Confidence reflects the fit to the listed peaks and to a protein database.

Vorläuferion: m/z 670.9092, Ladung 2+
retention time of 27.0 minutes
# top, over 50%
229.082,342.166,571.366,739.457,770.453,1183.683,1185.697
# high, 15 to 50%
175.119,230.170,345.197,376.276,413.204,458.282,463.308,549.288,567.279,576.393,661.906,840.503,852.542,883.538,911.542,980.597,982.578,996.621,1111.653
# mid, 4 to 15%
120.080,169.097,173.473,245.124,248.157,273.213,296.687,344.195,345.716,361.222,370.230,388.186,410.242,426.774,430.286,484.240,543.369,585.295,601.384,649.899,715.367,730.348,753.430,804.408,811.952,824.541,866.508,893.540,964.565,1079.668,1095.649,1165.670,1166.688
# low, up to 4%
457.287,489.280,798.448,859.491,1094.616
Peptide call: (tmt)-DILPALQVSR
Chance of being right: 0.99
Modified residues: a TMT 6/10/11-plex tag on the N-terminus; Precursor mass error: +0.9 ppm; Share of listed intensity explained: 44%; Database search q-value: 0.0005; Source protein: Rubisco LSMT substrate-binding domain-containing protein (CHLRE_09g388500v5, A0A2K3DDP1); Position in protein: 556-565; Protein's organism: Chlamydomonas reinhardtii; Measured neutral mass: 1339.804 Da; Order not fixed by the main ion series: P4-A5
Peak labels: 739.457 b(5), 770.453 y(7), 571.366 b(3), 345.197 b(1), 996.621 y(9), 458.282 b(2), 883.538 y(8), 230.170 cleaved tag, 852.542 b(6), 980.597 b(7), 661.906 precursor-H2O^2, 175.119 y(1), 430.286 a(2), 245.124 y(2)-NH3, 1079.668 b(8), 543.369 a(3), 753.430 y(7)-NH3, 344.195 y(3)-NH3, 410.242 int PALQ, 361.222 y(3), 824.541 a(6), 866.508 y(8)-NH3, 169.097 int PA, 489.280 y(4)

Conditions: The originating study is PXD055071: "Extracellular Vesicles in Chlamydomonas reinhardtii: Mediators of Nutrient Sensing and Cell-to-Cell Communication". The sample was sourced from Chlamydomonas reinhardtii. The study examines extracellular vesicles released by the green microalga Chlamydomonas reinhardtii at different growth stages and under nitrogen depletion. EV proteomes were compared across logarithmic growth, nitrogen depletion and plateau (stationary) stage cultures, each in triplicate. Sample details: material: extracellular vesicles from culture medium. Cleavage enzyme: trypsin. Run on Orbitrap Fusion, fragmented with HCD.